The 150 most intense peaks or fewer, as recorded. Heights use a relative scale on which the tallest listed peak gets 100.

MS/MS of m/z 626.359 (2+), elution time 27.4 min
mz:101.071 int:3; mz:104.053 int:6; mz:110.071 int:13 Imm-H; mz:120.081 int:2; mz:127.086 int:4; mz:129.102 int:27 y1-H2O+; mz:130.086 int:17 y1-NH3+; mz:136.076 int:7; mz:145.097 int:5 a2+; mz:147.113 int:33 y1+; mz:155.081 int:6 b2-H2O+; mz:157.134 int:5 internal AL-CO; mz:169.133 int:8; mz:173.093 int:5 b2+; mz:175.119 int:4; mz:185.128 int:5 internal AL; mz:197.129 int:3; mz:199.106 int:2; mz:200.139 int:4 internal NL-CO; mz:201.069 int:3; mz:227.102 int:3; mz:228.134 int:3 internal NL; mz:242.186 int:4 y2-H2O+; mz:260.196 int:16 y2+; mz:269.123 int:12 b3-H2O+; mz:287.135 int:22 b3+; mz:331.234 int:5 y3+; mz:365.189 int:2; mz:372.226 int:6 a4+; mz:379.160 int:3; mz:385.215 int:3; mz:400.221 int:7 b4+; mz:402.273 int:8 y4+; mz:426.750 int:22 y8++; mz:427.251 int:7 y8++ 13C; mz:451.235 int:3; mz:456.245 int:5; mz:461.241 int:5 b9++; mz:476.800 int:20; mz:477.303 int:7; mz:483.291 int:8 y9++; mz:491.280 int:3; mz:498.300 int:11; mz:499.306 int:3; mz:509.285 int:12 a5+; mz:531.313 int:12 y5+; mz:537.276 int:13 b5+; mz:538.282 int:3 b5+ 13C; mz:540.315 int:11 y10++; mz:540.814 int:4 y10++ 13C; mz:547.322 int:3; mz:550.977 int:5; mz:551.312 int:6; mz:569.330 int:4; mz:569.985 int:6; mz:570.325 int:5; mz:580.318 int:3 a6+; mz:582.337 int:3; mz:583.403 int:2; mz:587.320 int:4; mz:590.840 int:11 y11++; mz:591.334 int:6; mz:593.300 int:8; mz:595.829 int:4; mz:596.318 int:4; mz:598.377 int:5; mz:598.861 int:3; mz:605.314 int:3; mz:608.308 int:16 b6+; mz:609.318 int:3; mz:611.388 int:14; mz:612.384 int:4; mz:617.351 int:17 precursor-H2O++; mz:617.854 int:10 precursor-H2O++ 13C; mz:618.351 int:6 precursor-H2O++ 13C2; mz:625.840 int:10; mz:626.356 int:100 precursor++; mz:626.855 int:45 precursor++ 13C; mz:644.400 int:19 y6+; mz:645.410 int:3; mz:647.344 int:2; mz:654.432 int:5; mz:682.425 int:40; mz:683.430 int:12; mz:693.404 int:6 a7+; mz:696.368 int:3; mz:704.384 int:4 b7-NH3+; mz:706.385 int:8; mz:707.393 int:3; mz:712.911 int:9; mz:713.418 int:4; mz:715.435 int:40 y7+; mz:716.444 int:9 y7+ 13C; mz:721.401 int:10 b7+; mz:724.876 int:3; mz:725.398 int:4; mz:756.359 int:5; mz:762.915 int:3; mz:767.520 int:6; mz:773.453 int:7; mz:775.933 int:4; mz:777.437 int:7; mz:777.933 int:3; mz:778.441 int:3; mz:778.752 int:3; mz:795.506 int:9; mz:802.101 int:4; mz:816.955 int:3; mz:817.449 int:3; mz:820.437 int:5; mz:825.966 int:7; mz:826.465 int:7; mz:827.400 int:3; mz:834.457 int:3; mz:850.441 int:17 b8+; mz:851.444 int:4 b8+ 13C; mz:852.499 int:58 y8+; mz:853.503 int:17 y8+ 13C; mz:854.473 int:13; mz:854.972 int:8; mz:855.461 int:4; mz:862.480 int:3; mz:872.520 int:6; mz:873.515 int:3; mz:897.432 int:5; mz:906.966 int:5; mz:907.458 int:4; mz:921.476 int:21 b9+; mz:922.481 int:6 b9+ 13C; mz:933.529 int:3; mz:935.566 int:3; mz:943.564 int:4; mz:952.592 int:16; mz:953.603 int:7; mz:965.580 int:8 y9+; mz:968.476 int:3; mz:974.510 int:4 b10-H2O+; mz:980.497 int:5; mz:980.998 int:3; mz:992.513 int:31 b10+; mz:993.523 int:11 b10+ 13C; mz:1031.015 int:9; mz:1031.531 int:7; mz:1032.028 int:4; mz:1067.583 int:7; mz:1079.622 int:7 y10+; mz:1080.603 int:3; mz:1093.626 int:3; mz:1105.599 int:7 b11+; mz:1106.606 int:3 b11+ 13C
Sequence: ATNLHALEAALK (prob. 99%)
Modified residues: none
Chemical formula: C55H94N16O17
Calculated monoisotopic mass: 1250.6983 Da
Bond coverage: 11 of 11
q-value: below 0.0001
Source protein: UDP-N-acetylmuramoylalanine--D-glutamate ligase (murD, B2UPV8)
Protein positions: 316-327
Organism: Akkermansia muciniphila
Order not shown by the fragments: none
Probable co-eluting peptide: DRLIIAIGPETQKDPTRPLQIK, charge 4, m/z 626.37; its peaks: b4+ (498.300) | b5+ (611.388) | b6+ (682.425) | b7+ (795.506) | y8+ (952.592)

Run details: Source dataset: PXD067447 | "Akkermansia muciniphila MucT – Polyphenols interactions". Organism of origin: Akkermansia muciniphila ATCC BAA-835. Experimental condition: strain: MucT (ATCC BAA-835); material: cells; medium: basal medium; treatment: vehicle control; time: 21 h. Proteins were subjected to digestion with trypsin. MS/MS on Orbitrap Exploris 480, fragmentation by HCD.